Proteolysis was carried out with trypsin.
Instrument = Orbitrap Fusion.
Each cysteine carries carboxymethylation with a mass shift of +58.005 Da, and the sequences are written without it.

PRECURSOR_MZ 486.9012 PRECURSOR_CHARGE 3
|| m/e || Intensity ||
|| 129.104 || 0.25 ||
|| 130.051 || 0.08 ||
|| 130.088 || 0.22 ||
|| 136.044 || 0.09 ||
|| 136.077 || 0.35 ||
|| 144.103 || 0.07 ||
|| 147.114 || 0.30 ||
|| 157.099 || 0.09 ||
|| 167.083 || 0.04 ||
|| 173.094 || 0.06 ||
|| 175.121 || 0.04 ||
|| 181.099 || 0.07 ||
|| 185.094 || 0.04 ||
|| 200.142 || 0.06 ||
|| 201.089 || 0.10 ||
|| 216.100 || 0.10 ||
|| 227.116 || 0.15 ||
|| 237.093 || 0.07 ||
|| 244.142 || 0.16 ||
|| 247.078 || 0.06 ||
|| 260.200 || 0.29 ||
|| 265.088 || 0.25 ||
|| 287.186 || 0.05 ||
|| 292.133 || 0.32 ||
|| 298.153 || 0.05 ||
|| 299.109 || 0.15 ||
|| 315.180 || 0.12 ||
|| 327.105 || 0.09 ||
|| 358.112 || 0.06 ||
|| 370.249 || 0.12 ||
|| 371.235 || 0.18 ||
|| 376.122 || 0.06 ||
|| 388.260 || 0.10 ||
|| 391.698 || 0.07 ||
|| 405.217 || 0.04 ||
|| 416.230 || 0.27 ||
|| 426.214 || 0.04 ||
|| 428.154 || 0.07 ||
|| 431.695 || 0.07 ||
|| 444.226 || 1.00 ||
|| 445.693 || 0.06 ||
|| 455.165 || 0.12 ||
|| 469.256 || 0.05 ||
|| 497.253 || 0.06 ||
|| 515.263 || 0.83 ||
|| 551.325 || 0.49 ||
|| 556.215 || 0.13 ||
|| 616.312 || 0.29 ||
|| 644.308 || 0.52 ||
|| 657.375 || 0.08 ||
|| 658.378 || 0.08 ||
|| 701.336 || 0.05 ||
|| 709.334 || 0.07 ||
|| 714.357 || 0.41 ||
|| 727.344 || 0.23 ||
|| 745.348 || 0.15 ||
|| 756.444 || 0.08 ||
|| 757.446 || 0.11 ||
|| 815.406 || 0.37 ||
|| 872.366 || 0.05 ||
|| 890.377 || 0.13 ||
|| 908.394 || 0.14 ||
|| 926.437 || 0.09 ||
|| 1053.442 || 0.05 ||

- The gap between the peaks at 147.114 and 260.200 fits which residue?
  gap=113.086; residue=leucine or isoleucine (L/I); residue mass=113.084

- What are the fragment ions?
  147.11	y1
260.20	y2
388.26	y3
551.33	y4
714.36	y5
815.41	y6
244.14	b2
315.18	b3
444.23	b4
515.26	b5
644.31	b6
908.39	b8
129.10	y1-18
130.09	y1-17
370.25	y3-18
371.24	y3-17
926.44	y7-18
227.12	b2-17
298.15	b3-17
426.21	b4-18
497.25	b5-18
727.34	b7-18
890.38	b8-18
445.69	b8-18^2
1053.44	b9-18
287.19	a3
416.23	a4
616.31	a6
173.09	internal-AE-28
201.09	internal-AE
237.09	internal-TM(+31.99)-28
247.08	internal-TM(+31.99)-18
265.09	internal-TM(+31.99)
292.13	internal-YQ
299.11	internal-M(+31.99)Y-28
327.11	internal-M(+31.99)Y
405.22	internal-YQI
428.15	internal-TM(+31.99)Y
455.17	internal-M(+31.99)YQ
556.22	internal-TM(+31.99)YQ
136.08	imm Y

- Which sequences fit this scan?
  SRAEAETM(+31.99)YQIK
Match confidence: 90%

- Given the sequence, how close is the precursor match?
  Theoretical m/z = 486.9013, thus error = -0.2 ppm.

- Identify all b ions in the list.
  b2, b3, b4, b5, b6 and b8.

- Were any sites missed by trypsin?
  Cleavage was missed after R2, for a total of 1.

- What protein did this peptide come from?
  Keratin, type II cytoskeletal 8 (KRT4, A0A8D0U081), residues 260 to 271 (not unique: other genes encoding it, 12).